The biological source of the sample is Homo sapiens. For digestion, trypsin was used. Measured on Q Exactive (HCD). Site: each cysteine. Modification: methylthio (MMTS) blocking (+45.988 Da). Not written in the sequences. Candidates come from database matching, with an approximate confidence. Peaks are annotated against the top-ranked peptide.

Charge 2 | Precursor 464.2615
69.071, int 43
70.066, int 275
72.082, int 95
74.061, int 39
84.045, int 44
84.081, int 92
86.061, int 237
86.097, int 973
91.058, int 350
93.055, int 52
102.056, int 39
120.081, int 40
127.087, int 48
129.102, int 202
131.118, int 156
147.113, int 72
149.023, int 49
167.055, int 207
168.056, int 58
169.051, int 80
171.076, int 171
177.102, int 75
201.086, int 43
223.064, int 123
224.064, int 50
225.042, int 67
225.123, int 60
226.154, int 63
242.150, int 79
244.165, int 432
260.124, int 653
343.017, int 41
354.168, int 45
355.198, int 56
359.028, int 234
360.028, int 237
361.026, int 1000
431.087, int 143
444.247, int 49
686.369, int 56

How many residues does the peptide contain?
Its length is 8 residues.

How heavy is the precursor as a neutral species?
(m/z − 1.00728) × 2 = 926.508 Da.

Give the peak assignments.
{"70.066": "Imm-P", "84.045": "Imm-E-H2O", "84.081": "Imm-K-NH3", "86.097": "Imm-L/I", "102.056": "Imm-E", "129.102": "y1-H2O", "147.113": "y1", "225.123": "b2-NH3", "226.154": "y2-H2O", "242.150": "b2", "244.165": "y2", "354.168": "b3-NH3", "355.198": "y3-H2O", "444.247": "y4", "686.369": "y6"}

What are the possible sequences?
{"IQEIAEPK": "99%"}

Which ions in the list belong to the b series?
b2.

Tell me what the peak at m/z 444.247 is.
The peak at m/z 444.247 is the ion y4, which here means the last 4 residues (AEPK), charge 1+.